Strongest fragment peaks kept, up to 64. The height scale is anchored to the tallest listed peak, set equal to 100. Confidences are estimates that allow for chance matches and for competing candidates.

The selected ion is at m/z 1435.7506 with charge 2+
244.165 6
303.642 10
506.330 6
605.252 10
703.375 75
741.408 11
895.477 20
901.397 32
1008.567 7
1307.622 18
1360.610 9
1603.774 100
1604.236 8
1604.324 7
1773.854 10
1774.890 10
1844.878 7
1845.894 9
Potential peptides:
#1 DLSIAQLATLAGIPQAPTQYDPYAQPK [60%]
Neutral mass: 2869.487 Da
Annotated peaks: [(244.17, "y2"), (703.38, "y6"), (1307.62, "y11"), (1603.77, "y14"), (1773.85, "y16"), (741.41, "b7"), (895.48, "b9-H2O"), (1008.57, "b10-H2O"), (605.25, "int PTQYD")]

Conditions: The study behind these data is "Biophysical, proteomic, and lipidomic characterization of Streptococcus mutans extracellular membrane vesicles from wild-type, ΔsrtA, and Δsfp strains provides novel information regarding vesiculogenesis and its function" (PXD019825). Species: Streptococcus mutans serotype C. Conditions of this sample: material: cytoplasmic membrane; medium: Terleckyj defined medium; genotype: srtA deletion. Protease used: trypsin. Source instrument: Q Exactive HF.